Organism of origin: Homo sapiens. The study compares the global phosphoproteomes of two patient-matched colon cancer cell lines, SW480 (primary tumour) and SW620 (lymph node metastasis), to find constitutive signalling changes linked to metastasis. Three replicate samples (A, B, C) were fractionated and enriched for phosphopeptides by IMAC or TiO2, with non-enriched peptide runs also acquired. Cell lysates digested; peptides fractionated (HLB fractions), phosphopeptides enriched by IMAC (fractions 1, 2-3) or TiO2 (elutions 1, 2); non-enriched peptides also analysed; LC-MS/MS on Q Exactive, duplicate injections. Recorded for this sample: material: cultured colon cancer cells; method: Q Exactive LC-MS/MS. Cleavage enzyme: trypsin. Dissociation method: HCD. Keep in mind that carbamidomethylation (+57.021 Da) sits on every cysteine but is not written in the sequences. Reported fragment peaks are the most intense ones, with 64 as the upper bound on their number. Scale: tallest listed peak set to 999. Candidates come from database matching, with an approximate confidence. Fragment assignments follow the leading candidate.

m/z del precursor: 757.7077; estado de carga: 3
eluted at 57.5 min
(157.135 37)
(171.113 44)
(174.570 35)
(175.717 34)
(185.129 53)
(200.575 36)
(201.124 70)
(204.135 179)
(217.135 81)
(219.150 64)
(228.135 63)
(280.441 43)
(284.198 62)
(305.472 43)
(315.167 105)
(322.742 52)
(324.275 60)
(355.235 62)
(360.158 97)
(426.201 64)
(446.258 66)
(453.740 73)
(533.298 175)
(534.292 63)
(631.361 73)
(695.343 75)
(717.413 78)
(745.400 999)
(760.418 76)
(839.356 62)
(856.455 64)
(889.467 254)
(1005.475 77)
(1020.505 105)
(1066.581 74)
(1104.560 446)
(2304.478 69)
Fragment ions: 204.135 -> y2, 446.258 -> y4, 533.298 -> y5, 760.418 -> y7, 889.467 -> y8, 1020.505 -> y9, 631.361 -> b5, 745.400 -> b6, 1104.560 -> b9, 315.167 -> y3-H2O, 219.150 -> a2, 201.124 -> internal-IS, 228.135 -> internal-NI, 360.158 -> internal-PFD
Putative IDs:
#1 VFRVENPFDFMENISLEGK 0.99
Mods: none
Chemical formula: C103H155N25O31S
Calculated monoisotopic mass: 2270.1042 Da
Precursor mass error: -1.3 ppm
Bonds covered: 9 of 18
Organism: Homo sapiens
Precursor neutral mass: 2270.101 Da